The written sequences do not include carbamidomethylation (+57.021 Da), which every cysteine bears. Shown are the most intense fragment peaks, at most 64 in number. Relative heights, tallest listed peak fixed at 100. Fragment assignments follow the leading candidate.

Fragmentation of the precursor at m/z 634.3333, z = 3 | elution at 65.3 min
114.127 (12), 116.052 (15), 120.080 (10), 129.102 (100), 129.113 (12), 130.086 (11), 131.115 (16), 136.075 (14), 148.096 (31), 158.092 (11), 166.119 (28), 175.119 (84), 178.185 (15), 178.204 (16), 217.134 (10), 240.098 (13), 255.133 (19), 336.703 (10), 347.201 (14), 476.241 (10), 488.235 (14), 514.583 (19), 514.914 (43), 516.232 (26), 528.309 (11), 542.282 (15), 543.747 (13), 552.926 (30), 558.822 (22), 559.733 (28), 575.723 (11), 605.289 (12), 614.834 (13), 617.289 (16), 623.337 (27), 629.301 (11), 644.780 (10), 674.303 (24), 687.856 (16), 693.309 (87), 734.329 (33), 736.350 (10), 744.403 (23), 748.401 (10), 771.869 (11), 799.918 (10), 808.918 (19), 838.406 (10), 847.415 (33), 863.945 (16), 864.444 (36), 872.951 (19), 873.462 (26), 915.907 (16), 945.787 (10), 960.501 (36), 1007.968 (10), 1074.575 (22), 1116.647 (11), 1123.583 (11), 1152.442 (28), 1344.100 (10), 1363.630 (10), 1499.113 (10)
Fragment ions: y1 +R (175.119), y3 +TA (347.201), y4 +E (476.241), y5 +E (605.289), y6 +E (734.329), y7 +I (847.415), y8 +L (960.501), y9^2 +K[+28.0313] (558.822), y10^2 +E (623.337), y11^2 +E (687.856), y12^2 +I (744.403), y13^2 +E (808.918), y14^2 +Q (872.951), b14^2 (863.945), y1-17 (158.092), y10-17^2 (614.834), y13-18^2 (799.918), y14-17^2 (864.444), a1 (129.102), R immonium (129.113)
Top candidate: [+28.0313]-QQEIEEK[+28.0313]LIEEETAR
Probability: 90%
PTMs: dimethylation on the N-terminus and dimethylation on K7
Calculated monoisotopic mass: 1899.9789 Da
Share of listed intensity explained: 41%
Protein: Arginine and glutamate-rich protein 1 (Arglu1, Q3UL36)
Taxon: Mus musculus
Stretches of unproven order: T13-A14

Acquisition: The analysed material came from Mus musculus. The study asks which neuronal proteins are proteolytically processed during glutamate-induced excitotoxicity, using N-terminomics (TAILS) on cultured mouse cortical neurons. Untreated neurons and neurons treated with 100 µM glutamate, with or without 20 µM calpeptin, for 30 or 240 min were differentially dimethyl-labelled and combined 1:1, in three biological replicates. These runs appear to be fractions of a calpeptin plus glutamate, 240 min, replicate 3 mix. Digest: trypsin. Which instrument and fragmentation? LTQ Orbitrap and HCD.